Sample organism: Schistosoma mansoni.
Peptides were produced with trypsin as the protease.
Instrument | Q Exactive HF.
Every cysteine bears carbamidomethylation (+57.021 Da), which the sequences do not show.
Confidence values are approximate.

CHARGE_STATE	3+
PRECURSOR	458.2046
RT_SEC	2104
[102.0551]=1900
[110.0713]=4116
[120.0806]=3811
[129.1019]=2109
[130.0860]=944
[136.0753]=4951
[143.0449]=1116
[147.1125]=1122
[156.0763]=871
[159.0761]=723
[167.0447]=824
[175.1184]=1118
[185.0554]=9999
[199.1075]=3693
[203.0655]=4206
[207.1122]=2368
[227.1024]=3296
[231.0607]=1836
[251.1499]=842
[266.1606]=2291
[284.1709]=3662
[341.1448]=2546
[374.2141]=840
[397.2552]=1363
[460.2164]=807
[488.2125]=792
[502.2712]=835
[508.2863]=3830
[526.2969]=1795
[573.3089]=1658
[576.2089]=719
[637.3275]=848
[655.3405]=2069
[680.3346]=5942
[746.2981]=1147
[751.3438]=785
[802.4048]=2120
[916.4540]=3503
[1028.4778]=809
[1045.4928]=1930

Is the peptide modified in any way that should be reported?
The answer is no.

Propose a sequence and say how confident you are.
DDPENFEEIHK, probability 0.99

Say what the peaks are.
147.11  y1
284.17  y2
397.26  y3
526.30  y4
655.34  y5
802.40  y6
916.45  y7
1045.49  y8
231.06  b2
129.10  y1-H2O
130.09  y1-NH3
266.16  y2-H2O
508.29  y4-H2O
637.33  y5-H2O
203.07  a2
199.11  internal PE-CO
227.10  internal PE
251.15  internal IH
341.14  internal PEN
488.21  internal PENF
746.30  internal PENFEE
102.06  immonium E
110.07  immonium H
120.08  immonium F

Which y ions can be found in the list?
y1, y2, y3, y4, y5, y6, y7 and y8.